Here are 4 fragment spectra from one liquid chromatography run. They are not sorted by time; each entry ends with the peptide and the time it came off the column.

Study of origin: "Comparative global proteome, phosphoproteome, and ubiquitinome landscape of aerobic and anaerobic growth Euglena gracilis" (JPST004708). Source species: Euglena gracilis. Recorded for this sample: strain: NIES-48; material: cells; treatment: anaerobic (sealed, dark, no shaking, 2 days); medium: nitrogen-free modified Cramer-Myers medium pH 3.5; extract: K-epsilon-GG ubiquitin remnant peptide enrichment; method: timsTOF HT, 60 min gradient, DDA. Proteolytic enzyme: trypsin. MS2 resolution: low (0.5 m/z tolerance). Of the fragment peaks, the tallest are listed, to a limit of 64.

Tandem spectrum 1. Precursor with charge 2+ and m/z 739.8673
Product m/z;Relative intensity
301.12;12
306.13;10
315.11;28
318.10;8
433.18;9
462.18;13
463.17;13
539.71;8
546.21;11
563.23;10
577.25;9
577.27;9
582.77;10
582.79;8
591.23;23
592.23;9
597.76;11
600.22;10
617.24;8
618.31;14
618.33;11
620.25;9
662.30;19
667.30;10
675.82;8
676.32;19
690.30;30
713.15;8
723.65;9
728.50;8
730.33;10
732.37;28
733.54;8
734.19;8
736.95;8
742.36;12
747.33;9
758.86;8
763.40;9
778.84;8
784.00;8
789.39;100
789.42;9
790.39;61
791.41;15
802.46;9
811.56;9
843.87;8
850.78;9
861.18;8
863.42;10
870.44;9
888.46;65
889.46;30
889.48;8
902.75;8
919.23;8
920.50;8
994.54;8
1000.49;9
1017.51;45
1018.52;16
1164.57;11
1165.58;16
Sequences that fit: {"GAWFEVGNSVDGIK": "99%"}
Fragment matches: 789.39 (y8), 888.46 (y9), 1017.51 (y10), 690.30 (b6), 889.46 (y9 isotope), 732.37 (y7), 315.11 (b3), 591.23 (b5), 662.30 (a6), 1018.52 (y10 isotope), 618.31 (y6), 462.18 (b4), 1164.57 (y11), 563.23 (a5), 582.77 (y11^2+), 870.44 (y9-H2O), 1000.49 (y10-NH3), 592.23 (b5 isotope), 747.33 (b7), 675.82 (y12^2+), 733.54 (y7 isotope)
RT: 41.6 min

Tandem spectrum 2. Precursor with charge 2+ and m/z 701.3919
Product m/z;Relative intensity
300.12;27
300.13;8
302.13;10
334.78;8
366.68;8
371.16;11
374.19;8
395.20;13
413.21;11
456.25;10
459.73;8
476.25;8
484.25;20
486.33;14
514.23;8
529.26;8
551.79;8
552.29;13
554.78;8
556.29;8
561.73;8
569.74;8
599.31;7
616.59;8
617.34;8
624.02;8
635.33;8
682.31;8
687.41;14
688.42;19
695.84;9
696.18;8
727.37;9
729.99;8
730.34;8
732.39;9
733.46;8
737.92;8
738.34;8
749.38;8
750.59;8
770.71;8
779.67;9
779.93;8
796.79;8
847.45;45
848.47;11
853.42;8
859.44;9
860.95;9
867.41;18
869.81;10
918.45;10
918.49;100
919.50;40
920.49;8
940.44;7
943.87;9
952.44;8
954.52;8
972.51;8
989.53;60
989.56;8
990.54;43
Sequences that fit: {"GIELAAC(cam)NSILIK": "99%"}
Fragment matches: 918.49 (y8), 989.53 (y9), 847.45 (y7), 919.50 (y8 isotope), 300.12 (b3), 484.25 (b5), 687.41 (y6), 486.33 (y4), 395.20 (b4-H2O), 848.47 (y7 isotope), 413.21 (b4), 456.25 (a5), 972.51 (y9-NH3), 459.73 (y8^2+), 551.79 (y10^2+)
RT: 40.6 min

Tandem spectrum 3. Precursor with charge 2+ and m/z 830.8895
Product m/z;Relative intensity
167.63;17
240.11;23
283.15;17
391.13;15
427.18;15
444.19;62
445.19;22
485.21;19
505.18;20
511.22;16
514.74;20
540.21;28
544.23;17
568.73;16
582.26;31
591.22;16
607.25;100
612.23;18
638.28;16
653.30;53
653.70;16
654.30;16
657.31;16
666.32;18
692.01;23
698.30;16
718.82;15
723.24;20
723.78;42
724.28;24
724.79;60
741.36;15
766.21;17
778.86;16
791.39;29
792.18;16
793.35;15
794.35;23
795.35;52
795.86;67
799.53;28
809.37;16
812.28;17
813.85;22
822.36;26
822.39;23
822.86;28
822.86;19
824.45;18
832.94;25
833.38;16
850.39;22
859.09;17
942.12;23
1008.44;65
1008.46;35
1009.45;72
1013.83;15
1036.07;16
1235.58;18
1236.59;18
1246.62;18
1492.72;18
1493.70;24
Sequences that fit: {"APAADNLSQWYGPDR": "99%"}
Fragment matches: 607.25 (y5), 795.86 (y14^2+), 1008.44 (y8), 444.19 (y4), 653.30 (b7), 540.21 (b6), 240.11 (b3), 445.19 (y4 isotope), 850.39 (b9-H2O), 723.24 (b8-NH3), 1235.58 (y10), 1492.72 (y13), 283.15 (a4), 427.18 (y4-NH3), 793.35 (y6)
RT: 31.5 min

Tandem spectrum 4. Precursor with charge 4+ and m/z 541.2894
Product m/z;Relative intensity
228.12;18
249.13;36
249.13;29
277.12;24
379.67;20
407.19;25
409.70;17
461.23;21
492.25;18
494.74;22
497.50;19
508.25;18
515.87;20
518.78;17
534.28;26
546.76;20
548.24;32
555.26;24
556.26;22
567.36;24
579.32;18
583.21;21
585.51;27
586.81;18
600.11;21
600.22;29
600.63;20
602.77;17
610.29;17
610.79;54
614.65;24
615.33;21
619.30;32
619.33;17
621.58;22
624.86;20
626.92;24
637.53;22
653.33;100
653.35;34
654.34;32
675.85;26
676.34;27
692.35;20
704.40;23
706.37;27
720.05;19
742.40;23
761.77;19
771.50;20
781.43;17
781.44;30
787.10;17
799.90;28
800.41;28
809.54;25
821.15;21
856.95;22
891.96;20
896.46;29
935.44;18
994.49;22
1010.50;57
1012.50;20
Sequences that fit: {"YLSSIFTLQVNDKPHLMR": "99%"}
Fragment matches: 653.33 (y5), 1010.50 (y8), 249.13 (a2), 619.30 (y10^2+), 781.44 (y6), 896.46 (y7), 799.90 (y13^2+), 676.34 (y11^2+), 555.26 (y9^2+), 277.12 (b2), 856.95 (y14^2+), 994.49 (b17^2+), 556.26 (y4)
RT: 41.7 min